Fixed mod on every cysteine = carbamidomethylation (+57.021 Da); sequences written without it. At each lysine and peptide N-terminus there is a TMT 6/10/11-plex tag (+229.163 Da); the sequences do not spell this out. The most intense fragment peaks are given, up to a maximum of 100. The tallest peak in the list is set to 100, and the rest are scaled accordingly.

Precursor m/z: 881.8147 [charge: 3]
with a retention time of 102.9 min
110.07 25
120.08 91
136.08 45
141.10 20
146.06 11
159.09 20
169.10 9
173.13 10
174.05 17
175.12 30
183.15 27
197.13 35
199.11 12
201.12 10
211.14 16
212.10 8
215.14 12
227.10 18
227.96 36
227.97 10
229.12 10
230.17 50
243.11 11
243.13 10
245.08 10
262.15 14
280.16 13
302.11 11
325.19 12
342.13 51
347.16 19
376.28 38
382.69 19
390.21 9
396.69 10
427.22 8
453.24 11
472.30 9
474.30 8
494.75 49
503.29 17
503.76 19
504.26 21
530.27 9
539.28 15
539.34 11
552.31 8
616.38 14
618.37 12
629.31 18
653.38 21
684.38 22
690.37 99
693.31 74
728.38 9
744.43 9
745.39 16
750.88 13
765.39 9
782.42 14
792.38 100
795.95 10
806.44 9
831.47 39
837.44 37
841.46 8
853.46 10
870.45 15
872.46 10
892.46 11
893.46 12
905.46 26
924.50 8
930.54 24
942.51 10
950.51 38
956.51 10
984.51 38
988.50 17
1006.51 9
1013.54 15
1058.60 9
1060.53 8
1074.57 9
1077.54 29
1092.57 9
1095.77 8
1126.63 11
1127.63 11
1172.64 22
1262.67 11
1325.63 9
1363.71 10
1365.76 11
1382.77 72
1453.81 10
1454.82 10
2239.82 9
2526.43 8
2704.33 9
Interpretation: M(ox)SNDVLTALAPLNQVSQLLQSR, probability 0.99
Mods: oxidation on M1 | Theoretical neutral mass: 2642.4264 Da | Mass error: -1.6 ppm | Bond coverage: 17 of 21 | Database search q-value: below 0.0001 | Neutral mass: 2642.422 Da | Order not shown by the fragments: M1-D4, P11-L12
Labelled peaks: 175.12 y1; 230.17 tag ion; 262.15 y2; 325.19 int(PLN); 390.21 y3; 453.24 int(PLNQ); 503.29 y4; 552.31 int(PLNQV); 616.38 y5; 629.31 b4-CH4SO; 693.31 b4; 728.38 b5-CH4SO; 744.43 y6; 792.38 b5; 831.47 y7; 841.46 b6-CH4SO; 905.46 b6; 930.54 y8; 942.51 b7-CH4SO; 988.50 b7-H2O; 1006.51 b7; 1013.54 b8-CH4SO; 1058.60 y9; 1077.54 b8; 1126.63 b9-CH4SO; 1127.63 b9-CH4SO iso1; 1172.64 y10; 1382.77 y12; 1453.81 y13; 1454.82 y13 iso1

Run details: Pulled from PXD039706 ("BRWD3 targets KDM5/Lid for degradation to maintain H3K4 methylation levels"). Biological source: Drosophila melanogaster. Conditions of this sample: material: embryos; time: 18-24 h after egg laying; extract: anti-HA immunoprecipitation; mixed conditions: BRWD3-HA IP and Oregon-R control IP, 3 replicates each. Proteolytic enzyme: trypsin. Fragment spectra were generated by HCD and measured on Orbitrap Fusion.